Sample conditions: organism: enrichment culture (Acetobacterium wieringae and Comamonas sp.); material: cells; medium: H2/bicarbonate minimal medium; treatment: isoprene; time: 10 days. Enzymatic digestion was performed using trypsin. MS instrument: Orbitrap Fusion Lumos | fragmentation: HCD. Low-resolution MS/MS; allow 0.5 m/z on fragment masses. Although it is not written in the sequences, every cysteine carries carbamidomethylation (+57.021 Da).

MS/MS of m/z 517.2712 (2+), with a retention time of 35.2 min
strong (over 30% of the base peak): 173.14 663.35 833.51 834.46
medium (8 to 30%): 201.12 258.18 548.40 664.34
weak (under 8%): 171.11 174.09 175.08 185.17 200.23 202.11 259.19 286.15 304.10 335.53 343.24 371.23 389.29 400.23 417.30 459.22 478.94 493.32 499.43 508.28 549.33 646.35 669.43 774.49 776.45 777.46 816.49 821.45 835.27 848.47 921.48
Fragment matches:
ion	m/z
y3 +LER	417.30
y4 +M	548.40
y5 +D	663.35
y6 +I	776.45
y7 +G	833.51
b2 +SL	201.12
b3 +G	258.18
b4 +I	371.23
a2	173.14
a4	343.24
precursor-H2O++	508.28
y4 13C	549.33
y5 13C	664.34
y6 13C	777.46
y7 13C	834.46
ID: SLGIDMLER (prob. 0.99)
Formula: C43H76N12O15S
Theoretical neutral mass: 1032.5274 Da
Precursor error: +0.5 ppm
Bond coverage: 5 of 8
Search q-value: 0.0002
Residues whose order the peaks leave open: S1-L2, L7-R9